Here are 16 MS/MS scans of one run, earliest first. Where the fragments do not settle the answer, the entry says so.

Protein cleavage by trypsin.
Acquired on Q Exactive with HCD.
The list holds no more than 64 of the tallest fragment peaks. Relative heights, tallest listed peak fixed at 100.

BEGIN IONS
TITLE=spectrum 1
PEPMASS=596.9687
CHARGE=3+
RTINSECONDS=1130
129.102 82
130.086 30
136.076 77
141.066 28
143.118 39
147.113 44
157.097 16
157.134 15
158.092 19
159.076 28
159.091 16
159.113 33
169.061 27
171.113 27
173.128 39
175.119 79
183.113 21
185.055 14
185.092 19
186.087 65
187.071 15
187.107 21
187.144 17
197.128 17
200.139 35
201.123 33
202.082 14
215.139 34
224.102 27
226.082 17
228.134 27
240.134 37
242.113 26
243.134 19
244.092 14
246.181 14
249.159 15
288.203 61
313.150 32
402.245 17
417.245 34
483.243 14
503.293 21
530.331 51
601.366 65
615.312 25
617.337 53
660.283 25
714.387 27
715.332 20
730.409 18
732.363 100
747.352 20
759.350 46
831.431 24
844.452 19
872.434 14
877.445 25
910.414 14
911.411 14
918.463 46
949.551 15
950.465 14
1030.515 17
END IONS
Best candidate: ASVPSGASTGENEALELR with an M+1 precursor (confidence 99%)
Modified residues: none; Theoretical neutral mass: 1786.8697 Da
Peak identities:
  141.066 b2-H2O
  158.092 y1-NH3
  159.076 b2
  175.119 y1
  224.102 PSG-H2O internal
  240.134 b3-H2O
  242.113 PSG internal
  288.203 y2
  313.150 PSGA internal
  417.245 y3
  530.331 y4
  601.366 y5
  730.409 y6
  844.452 y7
  1030.515 y9

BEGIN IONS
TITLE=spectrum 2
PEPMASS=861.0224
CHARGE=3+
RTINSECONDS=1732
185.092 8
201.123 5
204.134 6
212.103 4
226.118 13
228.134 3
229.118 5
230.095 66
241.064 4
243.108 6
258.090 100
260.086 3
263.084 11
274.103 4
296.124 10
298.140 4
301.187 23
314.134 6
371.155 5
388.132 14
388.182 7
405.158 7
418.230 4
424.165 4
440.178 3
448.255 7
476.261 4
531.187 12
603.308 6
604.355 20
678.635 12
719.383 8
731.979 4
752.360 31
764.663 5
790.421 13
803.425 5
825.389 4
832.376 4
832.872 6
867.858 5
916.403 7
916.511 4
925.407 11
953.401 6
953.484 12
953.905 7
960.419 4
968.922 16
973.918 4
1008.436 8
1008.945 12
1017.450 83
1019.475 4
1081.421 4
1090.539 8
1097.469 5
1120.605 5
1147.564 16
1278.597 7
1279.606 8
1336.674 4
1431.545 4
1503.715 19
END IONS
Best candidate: unassigned

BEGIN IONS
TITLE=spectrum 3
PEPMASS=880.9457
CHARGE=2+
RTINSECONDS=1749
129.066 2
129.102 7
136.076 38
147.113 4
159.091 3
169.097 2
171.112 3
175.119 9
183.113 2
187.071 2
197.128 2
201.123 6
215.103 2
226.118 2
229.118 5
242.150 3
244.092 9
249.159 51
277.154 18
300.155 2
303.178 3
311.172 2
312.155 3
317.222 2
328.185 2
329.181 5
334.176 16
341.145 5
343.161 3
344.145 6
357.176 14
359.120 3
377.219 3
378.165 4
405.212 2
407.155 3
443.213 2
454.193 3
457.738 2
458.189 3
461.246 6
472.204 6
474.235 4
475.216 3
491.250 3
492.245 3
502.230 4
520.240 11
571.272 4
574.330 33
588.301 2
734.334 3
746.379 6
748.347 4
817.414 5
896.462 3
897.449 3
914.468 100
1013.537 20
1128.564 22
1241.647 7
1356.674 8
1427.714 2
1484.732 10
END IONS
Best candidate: YIGADLDVPAGDIGTGAR (confidence 75%)
Peak identities:
  129.066 GA internal
  136.076 imm. Y
  169.097 PA internal
  171.112 IG internal
  175.119 y1
  187.071 AD internal
  197.128 VP internal
  201.123 DL-CO internal
  215.103 DV internal
  226.118 PAG internal
  229.118 DL internal
  242.150 IGA internal
  244.092 GAD internal
  249.159 a2
  277.154 b2
  300.155 ADL internal
  303.178 y3
  312.155 DVP internal
  328.185 LDV internal
  329.181 IGTG internal
  334.176 b3
  341.145 PAGD internal
  343.161 GDIG internal
  344.145 DLD internal
  357.176 IGAD internal
  377.219 a4
  405.212 b4
  443.213 DLDV internal
  457.738 y10(2+)
  461.246 y5
  492.245 a5
  502.230 b5-H2O
  520.240 b5
  574.330 y6
  746.379 y8
  748.347 b7
  817.414 y9
  896.462 y10-H2O
  897.449 y10-NH3
  914.468 y10
  1013.537 y11
  1128.564 y12
  1241.647 y13
  1356.674 y14
  1427.714 y15
  1484.732 y16

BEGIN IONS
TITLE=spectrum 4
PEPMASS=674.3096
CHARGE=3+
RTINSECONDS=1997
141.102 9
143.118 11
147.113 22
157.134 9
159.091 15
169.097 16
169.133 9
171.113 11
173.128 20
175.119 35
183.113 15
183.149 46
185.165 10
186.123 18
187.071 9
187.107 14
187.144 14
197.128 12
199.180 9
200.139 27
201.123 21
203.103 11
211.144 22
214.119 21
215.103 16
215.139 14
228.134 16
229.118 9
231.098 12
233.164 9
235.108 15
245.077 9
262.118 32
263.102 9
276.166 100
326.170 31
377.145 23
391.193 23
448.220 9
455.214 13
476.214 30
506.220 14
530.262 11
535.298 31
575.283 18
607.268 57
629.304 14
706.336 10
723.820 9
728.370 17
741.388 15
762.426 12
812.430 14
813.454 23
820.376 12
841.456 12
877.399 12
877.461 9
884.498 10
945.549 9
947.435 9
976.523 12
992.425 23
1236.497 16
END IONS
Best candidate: VDFNVPLDEN(+0.98)GNVTDDTR (confidence 99%)
Modified residues: deamidation on N10; Theoretical neutral mass: 2019.9021 Da
Peak identities:
  175.119 y1
  187.107 a2
  215.103 b2
  276.166 y2
  326.170 PLD internal
  377.145 DFN internal
  391.193 y3
  448.220 a4
  455.214 PLDE internal
  476.214 b4
  506.220 y4
  575.283 b5
  607.268 y5
  706.336 y6
  723.820 y13(2+)
  820.376 y7
  877.399 y8
  992.425 y9
  1236.497 y11

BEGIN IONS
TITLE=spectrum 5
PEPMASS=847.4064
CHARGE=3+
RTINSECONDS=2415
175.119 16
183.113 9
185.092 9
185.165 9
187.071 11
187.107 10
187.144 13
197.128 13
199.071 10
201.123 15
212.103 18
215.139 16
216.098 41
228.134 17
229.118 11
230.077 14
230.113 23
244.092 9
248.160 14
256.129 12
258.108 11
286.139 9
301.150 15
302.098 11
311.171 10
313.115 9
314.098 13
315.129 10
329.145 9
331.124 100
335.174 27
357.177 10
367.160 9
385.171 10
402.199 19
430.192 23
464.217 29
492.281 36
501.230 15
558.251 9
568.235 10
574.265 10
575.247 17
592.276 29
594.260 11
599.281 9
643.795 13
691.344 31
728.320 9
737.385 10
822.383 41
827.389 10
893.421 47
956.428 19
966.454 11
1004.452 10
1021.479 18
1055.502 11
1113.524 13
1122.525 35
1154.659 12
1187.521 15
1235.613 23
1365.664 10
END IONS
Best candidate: TNDVAGDGTTTATVLAQAM(+15.99)IQEGMK with an M+1 precursor (confidence 90%)
Modified residues: oxidation on M19; Theoretical neutral mass: 2538.1942 Da
Peak identities:
  199.071 b2-NH3
  216.098 b2
  228.134 VAG internal
  230.077 GDG internal
  244.092 AGD internal
  286.139 DVA internal
  313.115 b3-H2O
  314.098 b3-NH3
  315.129 QEG internal
  329.145 NDV internal
  331.124 b3
  335.174 y3
  402.199 a4
  430.192 b4
  464.217 y4
  501.230 b5
  558.251 b6
  574.265 y5-H2O
  575.247 y5-NH3
  592.276 y5
  1055.502 y21(2+)
  1122.525 y10
  1187.521 b13-H2O
  1235.613 y11

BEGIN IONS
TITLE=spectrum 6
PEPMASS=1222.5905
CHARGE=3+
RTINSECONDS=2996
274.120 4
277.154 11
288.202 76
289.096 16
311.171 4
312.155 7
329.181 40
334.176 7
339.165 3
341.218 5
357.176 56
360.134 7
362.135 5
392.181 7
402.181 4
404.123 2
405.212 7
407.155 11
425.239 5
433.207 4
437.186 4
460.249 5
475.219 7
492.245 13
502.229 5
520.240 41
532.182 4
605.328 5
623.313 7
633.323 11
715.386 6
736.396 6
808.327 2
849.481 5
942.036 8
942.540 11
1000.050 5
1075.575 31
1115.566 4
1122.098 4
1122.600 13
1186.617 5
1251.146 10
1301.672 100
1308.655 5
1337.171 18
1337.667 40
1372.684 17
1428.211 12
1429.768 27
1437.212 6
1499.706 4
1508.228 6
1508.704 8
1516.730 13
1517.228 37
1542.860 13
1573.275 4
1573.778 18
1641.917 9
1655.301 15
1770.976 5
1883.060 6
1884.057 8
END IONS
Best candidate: DAGIYIC(+57.02)Q(+0.98)AGDEESSADLQVLKPEPELIYGDLR (confidence 95%)
Modified residues: carbamidomethylation on C7 and deamidation on Q8; Theoretical neutral mass: 3664.7454 Da
Peak identities:
  274.120 IC(+57.02) internal
  277.154 IY internal
  288.202 y2
  329.181 a4
  334.176 GIY internal
  339.165 b4-H2O
  341.218 LQV internal
  357.176 b4
  405.212 AGIY internal
  425.239 y7(2+)
  437.186 YIC(+57.02) internal
  460.249 y4
  492.245 a5
  502.229 b5-H2O
  520.240 b5
  605.328 a6
  623.313 y5
  633.323 b6
  715.386 y12(2+)
  736.396 y6
  849.481 y7
  942.036 y16(2+)
  942.540 y16(2+)+i
  1075.575 y9
  1122.098 y20(2+)
  1186.617 y21(2+)
  1251.146 y22(2+)
  1301.672 y11
  1308.655 y23(2+)
  1337.171 y24(2+)
  1337.667 y24(2+)+i
  1372.684 y25(2+)
  1428.211 y26-H2O(2+)
  1429.768 y12
  1437.212 y26(2+)
  1508.228 y27-H2O(2+)
  1508.704 y27-NH3(2+)
  1517.228 y27(2+)
  1542.860 y13
  1573.778 y28(2+)
  1641.917 y14
  1655.301 y29(2+)
  1883.060 y16
  1884.057 y16+i

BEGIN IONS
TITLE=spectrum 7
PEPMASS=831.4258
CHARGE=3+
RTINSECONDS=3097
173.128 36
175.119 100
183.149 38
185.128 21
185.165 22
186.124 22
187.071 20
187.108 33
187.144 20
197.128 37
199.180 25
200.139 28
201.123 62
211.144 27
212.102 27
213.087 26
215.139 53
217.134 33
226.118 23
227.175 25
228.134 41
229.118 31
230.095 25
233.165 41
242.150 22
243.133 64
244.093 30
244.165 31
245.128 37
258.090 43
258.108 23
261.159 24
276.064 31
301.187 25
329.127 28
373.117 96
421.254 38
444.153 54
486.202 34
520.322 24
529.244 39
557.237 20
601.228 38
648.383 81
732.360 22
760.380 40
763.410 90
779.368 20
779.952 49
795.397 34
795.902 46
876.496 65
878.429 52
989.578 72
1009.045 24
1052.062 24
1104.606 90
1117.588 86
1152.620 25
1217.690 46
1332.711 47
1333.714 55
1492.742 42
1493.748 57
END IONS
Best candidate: IELSSAMSSQIN(+0.98)LPFITADATGPK (confidence 55%); IELSSAMSSQ(+0.98)INLPFITADATGPK (confidence 20%); IELSSAMSSQINLPFITADATGPK with an M+1 precursor (confidence 10%)
Peak identities (top candidate):
  215.139 a2
  228.134 y5-H2O(2+)
  243.133 b2
  244.165 y2
  301.187 y3
  732.360 b7
  760.380 y8
  1117.588 y11

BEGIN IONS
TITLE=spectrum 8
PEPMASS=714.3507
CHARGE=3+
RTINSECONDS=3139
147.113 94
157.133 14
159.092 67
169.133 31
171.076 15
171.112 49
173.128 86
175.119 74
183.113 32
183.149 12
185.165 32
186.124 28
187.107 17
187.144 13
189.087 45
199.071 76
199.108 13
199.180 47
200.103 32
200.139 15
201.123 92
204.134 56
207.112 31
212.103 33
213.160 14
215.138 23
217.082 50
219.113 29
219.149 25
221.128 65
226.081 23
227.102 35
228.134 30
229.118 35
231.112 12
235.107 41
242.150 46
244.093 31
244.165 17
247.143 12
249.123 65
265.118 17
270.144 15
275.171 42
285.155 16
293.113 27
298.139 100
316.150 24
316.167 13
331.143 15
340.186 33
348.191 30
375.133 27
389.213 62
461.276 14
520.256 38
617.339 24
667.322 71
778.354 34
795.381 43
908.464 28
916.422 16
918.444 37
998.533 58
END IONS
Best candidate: VAMQDATAQMALLQFMNAGK with an M+2 precursor (confidence 90%); VAMQDATAQ(+0.98)MALLQFMNAGK with an M+1 precursor (confidence 5%)
Modified residues: none; Theoretical neutral mass: 2138.0323 Da
Peak identities (top candidate):
  147.113 y1
  171.112 b2
  186.124 y2-H2O
  187.107 y2-NH3
  204.134 y2
  275.171 y3
  316.167 MAL internal
  331.143 AMQ internal
  375.133 MQD internal
  389.213 y4
  520.256 y5
  667.322 y6
  778.354 y7-NH3
  795.381 y7
  908.464 y8
  916.422 b9

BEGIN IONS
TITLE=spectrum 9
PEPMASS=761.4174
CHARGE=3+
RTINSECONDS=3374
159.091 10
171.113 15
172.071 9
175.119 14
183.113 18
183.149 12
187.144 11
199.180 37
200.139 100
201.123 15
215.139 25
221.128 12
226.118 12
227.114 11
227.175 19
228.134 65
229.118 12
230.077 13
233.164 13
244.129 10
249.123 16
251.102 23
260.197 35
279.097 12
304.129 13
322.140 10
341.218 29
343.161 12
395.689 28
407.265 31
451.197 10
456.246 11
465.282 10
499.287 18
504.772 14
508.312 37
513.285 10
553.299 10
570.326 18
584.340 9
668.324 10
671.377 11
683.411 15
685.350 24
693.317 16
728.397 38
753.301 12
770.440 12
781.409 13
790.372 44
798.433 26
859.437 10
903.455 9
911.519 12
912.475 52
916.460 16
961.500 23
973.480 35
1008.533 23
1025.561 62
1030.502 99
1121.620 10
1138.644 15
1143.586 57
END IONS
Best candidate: NLLEKVDTLIIGGGMAYTFVK (confidence 90%)
Modified residues: none; Theoretical neutral mass: 2281.2392 Da
Peak identities:
  172.071 GGG internal
  200.139 a2
  228.134 b2
  341.218 b3
  728.397 y6
  859.437 y7
  916.460 y8
  973.480 y9
  1030.502 y10
  1143.586 y11

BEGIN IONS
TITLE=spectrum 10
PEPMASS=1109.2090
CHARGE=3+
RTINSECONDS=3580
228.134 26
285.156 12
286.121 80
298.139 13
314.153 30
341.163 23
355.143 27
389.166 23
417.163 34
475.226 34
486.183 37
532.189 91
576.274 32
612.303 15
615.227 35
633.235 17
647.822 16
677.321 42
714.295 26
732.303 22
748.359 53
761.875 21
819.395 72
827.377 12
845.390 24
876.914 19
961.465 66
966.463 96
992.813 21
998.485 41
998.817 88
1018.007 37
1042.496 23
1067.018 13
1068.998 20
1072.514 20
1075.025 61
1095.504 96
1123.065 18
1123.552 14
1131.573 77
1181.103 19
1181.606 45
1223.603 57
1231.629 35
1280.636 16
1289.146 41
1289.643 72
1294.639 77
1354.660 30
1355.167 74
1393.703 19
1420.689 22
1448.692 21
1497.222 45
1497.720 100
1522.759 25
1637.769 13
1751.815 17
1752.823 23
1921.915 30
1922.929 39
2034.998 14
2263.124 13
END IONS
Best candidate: ISMPGMMDTVLNLGLNDEVAKEFAATTGNER with an M+1 precursor (confidence 99%)
Modified residues: none; Theoretical neutral mass: 3323.5836 Da
Peak identities:
  228.134 LN internal
  285.156 NLG internal
  286.121 MPG internal
  314.153 b3-H2O
  417.163 MPGM internal
  475.226 y4
  532.189 PGMMD internal
  576.274 y5
  612.303 y11(2+)
  633.235 PGMMDT internal
  647.822 y12(2+)
  677.321 y6
  748.359 y7
  761.875 y14(2+)
  819.395 y8
  961.465 y18(2+)
  966.463 y9
  998.485 y28(3+)
  998.817 y28(3+)+i
  1018.007 y19(2+)
  1075.025 y20(2+)
  1095.504 y10
  1123.065 y21-NH3(2+)
  1131.573 y21(2+)
  1181.103 y22(2+)
  1181.606 y22(2+)+i
  1223.603 y11
  1231.629 y23(2+)
  1280.636 y24-NH3(2+)
  1294.639 y12
  1354.660 y25(2+)
  1355.167 y25(2+)+i
  1393.703 y13
  1448.692 y27(2+)
  1497.222 y28(2+)
  1497.720 y28(2+)+i
  1522.759 y14
  1637.769 y15
  1751.815 y16
  1752.823 y16+i
  1921.915 y18
  1922.929 y18+i
  2034.998 y19

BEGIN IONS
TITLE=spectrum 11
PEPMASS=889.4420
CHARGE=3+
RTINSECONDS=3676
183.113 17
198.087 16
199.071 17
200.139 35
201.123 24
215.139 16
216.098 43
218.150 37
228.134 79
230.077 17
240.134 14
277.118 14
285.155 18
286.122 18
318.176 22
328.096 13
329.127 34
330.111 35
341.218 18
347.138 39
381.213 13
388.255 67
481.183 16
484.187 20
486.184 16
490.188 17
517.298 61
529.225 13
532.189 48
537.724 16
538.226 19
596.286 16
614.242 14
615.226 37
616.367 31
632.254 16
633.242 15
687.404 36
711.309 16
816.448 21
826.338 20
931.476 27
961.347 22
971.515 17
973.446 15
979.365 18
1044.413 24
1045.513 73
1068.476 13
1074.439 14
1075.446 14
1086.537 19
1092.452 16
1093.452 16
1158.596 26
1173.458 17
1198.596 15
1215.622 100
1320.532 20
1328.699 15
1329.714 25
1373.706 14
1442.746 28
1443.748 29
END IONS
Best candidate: QSMPGMM(+15.99)DTILNLGLNDEAVEGLAK with an M+3 precursor (confidence 90%)
Modified residues: oxidation on M7; Theoretical neutral mass: 2662.2652 Da
Peak identities:
  198.087 b2-H2O
  199.071 b2-NH3
  200.139 y2-H2O
  201.123 y2-NH3
  215.139 TI internal
  216.098 b2
  218.150 y2
  228.134 LN internal
  230.077 ND internal
  285.155 NLG internal
  286.122 MPG internal
  329.127 b3-H2O
  330.111 b3-NH3
  341.218 ILN internal
  347.138 b3
  388.255 y4
  484.187 b5-NH3
  517.298 y5
  614.242 b6-H2O
  615.226 b6-NH3
  616.367 y6
  632.254 b6
  687.404 y7
  816.448 y8
  931.476 y9
  1045.513 y10
  1158.596 y11
  1198.596 y12-NH3
  1215.622 y12
  1328.699 y13
  1442.746 y14
  1443.748 y14+i

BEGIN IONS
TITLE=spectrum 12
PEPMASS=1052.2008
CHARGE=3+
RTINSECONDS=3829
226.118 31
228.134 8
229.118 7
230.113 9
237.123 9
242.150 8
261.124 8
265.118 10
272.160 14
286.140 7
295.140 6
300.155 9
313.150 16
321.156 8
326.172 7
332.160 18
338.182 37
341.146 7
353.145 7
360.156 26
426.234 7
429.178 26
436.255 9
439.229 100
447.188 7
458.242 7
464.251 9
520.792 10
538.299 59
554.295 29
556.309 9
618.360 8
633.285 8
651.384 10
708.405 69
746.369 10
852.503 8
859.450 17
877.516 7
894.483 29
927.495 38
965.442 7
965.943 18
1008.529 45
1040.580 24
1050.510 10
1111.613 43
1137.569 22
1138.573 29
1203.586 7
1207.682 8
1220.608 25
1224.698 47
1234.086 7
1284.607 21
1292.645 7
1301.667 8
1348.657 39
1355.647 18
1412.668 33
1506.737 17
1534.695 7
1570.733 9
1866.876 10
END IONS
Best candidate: YPLPQSLQLALPDFSAGAM(+15.99)ENWGLVTYR with an M+1 precursor (confidence 99%)
Modified residues: oxidation on M19; Theoretical neutral mass: 3152.5641 Da
Peak identities:
  226.118 PQ internal
  237.123 TY-CO internal
  242.150 LQ internal
  261.124 b2
  265.118 TY internal
  295.140 PQS-H2O internal
  313.150 PQS internal
  321.156 y2-NH3
  326.172 LPD internal
  338.182 y2
  360.156 PDF internal
  426.234 LPQS internal
  436.255 PLPQ internal
  439.229 y3
  447.188 PDFS internal
  538.299 y4
  554.295 PQSLQ internal
  651.384 y5
  708.405 y6
  894.483 y7
  927.495 b8
  965.442 y17(2+)
  965.943 y17(2+)+i
  1008.529 y8
  1040.580 b9
  1111.613 b10
  1137.569 y9
  1138.573 y9+i
  1207.682 b11-NH3
  1220.608 y10-CH4SO
  1224.698 b11
  1284.607 y10
  1355.647 y11
  1412.668 y12
  1506.737 y14-CH4SO
  1570.733 y14

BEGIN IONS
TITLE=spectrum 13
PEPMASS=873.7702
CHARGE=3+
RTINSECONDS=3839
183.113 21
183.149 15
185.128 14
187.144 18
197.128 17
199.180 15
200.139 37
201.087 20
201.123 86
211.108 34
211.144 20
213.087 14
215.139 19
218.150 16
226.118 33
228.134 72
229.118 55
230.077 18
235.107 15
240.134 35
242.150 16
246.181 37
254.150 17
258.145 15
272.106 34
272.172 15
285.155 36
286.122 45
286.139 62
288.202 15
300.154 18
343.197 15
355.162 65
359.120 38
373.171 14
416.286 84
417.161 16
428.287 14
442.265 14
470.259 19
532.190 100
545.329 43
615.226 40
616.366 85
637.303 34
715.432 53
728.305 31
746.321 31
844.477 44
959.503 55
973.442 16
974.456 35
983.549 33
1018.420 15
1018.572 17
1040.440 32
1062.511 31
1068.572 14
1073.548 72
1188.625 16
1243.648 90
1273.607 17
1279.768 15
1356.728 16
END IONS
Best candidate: ASMPGMMDTILNLGLNDEVAEGLVK with an M+1 precursor (confidence 85%)
Modified residues: none; Theoretical neutral mass: 2617.2801 Da
Peak identities:
  246.181 y2
  272.106 b3-H2O
  285.155 NLG internal
  286.122 MPG internal
  300.154 EVA internal
  359.120 NDE internal
  416.286 y4
  417.161 MPGM internal
  442.265 TILN internal
  532.190 PGMMD internal
  545.329 y5
  616.366 y6
  715.432 y7
  844.477 y8
  959.503 y9
  1073.548 y10
  1243.648 y12
  1356.728 y13

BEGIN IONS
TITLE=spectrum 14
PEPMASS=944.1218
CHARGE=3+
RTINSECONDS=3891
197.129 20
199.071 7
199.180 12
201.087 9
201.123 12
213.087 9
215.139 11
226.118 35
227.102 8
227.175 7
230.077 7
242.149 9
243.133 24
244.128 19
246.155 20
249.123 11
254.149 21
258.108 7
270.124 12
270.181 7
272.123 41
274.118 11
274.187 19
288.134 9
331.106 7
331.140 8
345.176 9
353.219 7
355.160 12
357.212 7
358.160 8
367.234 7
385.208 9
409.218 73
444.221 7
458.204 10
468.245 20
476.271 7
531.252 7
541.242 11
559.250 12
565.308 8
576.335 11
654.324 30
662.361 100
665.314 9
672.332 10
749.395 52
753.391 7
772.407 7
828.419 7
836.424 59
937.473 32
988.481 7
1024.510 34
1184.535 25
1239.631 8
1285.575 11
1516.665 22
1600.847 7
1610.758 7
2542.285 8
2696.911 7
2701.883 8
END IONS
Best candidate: DGVWTLVGIVSWGSSTC(+57.02)STSSPGVYAR with an M+1 precursor (confidence 99%)
Modified residues: carbamidomethylation on C17; Theoretical neutral mass: 2828.3439 Da
Peak identities:
  197.129 TL-H2O internal
  215.139 TL internal
  244.128 a3
  246.155 y2
  254.149 PGV internal
  270.124 WT-H2O internal
  270.181 LVG internal
  272.123 b3
  274.118 SW internal
  288.134 WT internal
  331.140 SWG internal
  357.212 GIVS internal
  409.218 y3
  444.221 GVWT internal
  458.204 b4
  531.252 a5
  541.242 b5-H2O
  559.250 b5
  565.308 y5
  654.324 b6-H2O
  662.361 y6
  672.332 b6
  749.395 y7
  753.391 b7-H2O
  828.419 b8
  836.424 y8
  937.473 y9
  1024.510 y10
  1184.535 y11
  1285.575 y12
  1516.665 y15

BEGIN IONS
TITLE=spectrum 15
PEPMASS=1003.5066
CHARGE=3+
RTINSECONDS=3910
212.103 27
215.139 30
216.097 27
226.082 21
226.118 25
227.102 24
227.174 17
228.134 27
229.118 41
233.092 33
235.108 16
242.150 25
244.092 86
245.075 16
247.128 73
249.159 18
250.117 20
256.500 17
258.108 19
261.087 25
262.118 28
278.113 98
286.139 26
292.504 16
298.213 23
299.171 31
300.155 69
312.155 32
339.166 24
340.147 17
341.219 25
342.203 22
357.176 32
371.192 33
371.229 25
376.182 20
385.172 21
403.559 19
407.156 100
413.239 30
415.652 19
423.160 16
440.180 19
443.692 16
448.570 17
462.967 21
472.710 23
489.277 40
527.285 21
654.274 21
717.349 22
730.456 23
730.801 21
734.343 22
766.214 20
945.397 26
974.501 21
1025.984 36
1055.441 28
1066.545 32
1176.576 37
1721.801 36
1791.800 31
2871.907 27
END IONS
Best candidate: YNELQDIIAILGMDELSDEDKLTVNR with an M+1 precursor (confidence 90%)
Modified residues: none; Theoretical neutral mass: 3006.4856 Da
Peak identities:
  250.117 a2
  261.087 b2-NH3
  278.113 b2
  298.213 IIA internal
  339.166 NEL-H2O internal
  342.203 DII internal
  357.176 NEL internal
  371.192 ELQ internal
  407.156 b3
  413.239 DIIA internal
  489.277 y4
  730.456 y6
  1066.545 y19(2+)
  1176.576 y10
  1721.801 y15

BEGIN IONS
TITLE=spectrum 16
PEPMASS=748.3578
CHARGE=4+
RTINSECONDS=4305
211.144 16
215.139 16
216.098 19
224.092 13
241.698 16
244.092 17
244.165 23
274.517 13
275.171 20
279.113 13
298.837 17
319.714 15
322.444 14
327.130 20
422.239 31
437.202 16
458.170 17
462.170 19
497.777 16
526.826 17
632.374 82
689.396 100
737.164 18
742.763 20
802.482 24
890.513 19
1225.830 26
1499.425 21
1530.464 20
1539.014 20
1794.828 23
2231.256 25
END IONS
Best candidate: EN(+0.98)GHSPSEAFNETVEELTQSLGPLFGAK with an M+1 precursor (confidence 40%); ENGHSPSEAFN(+0.98)ETVEELTQSLGPLFGAK with an M+1 precursor (confidence 15%)
Peak identities (top candidate):
  275.171 y3
  422.239 y4
  632.374 y6
  689.396 y7
  802.482 y8